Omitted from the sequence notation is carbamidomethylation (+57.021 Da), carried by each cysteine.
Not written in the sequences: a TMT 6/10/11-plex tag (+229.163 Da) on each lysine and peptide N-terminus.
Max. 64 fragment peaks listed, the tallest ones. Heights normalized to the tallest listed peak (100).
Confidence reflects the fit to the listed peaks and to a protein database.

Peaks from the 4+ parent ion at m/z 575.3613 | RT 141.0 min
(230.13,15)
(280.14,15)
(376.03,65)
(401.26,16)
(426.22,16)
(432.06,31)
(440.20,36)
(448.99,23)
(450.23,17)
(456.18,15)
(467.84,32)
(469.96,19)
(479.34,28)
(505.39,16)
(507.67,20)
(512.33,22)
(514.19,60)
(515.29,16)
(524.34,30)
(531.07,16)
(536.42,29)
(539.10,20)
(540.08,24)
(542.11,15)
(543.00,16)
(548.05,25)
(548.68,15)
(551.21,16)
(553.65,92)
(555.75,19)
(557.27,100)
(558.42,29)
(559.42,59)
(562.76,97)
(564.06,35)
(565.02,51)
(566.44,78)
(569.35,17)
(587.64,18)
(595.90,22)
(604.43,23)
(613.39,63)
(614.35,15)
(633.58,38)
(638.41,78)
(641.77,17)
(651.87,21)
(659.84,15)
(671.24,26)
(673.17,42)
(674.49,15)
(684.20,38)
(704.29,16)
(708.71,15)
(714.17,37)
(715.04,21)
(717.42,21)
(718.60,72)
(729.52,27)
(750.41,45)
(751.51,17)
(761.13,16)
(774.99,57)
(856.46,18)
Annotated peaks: 401.26 [y3+ +LIR], 514.19 [y4+ +L], 613.39 [y5+ +V], 750.41 [y6+ +H], 432.06 [y7++ +I], 512.33 [y8++ +C], 856.46 [y14++], 684.20 [b2+ +KP], 467.84 [b4++ +LH], 524.34 [b5++ +L], 638.41 [b7++ +LD], 718.60 [b8++ +C], 774.99 [b9++ +I], 562.76 [b10+++ +H], 633.58 [b12+++ +VL], 559.42 [a1+], 515.29 [y4+ M+1], 614.35 [y5+ M+1]
Proposed peptide: KPLHLLDCIHVLLIR (confidence 0.99)
Mods: only the fixed ones
Chemical formula: C101[13C]8H186N26[15N]2O23S
Error: -0.6 ppm
Backbone bonds with an ion: 10 of 14
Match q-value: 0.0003
Protein: Nuclear pore complex protein Nup155 (NUP155, O75694)
Organism: Homo sapiens
Order not shown by the fragments: L3-H4, L6-D7, L13-R15

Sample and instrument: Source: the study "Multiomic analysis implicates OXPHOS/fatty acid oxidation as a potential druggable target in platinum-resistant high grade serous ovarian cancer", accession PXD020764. Species: Homo sapiens. The sample: material: cells; health: high grade serous ovarian cancer; extract: acetyl-lysine peptide enrichment (acetylome); multiplexed conditions: cell line pairs (platinum-sensitive and resistant), carboplatin 8 h, 24 h or vehicle, plus bridge channel. Protein digestion was performed with trypsin. Precursors were fragmented using CID; instrument: Orbitrap Fusion. Fragments were measured at unit resolution, so match them within 0.5 m/z.